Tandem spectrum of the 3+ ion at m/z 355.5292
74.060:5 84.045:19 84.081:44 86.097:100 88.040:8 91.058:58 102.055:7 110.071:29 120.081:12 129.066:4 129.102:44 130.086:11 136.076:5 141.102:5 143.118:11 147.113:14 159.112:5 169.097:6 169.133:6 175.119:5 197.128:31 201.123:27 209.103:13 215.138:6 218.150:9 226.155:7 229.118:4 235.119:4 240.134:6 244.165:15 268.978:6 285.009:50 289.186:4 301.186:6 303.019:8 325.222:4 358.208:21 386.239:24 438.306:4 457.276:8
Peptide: ELDIAHPAAK
Confidence: 55%
Competing matches: EIDLAHPAAK (15%); ELDLAHPAAK (15%)
The I/L forms fit the peaks equally well.
Measured neutral mass: 1063.566 Da
Explained peaks for the first candidate: 86.097 is imm. L/I, 84.081 is imm. K-NH3, 129.102 is y1-H2O, 110.071 is imm. H, 201.123 is y2-NH3, 386.239 is y4, 84.045 is imm. E-H2O, 147.113 is y1, 130.086 is y1-NH3, 218.150 is y2, 88.040 is imm. D, 102.055 is a1, 215.138 is a2, 240.134 is int. PAA, 74.060 is y1++, 289.186 is y3

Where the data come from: Digested with trypsin. Note that fragmentation was by HCD.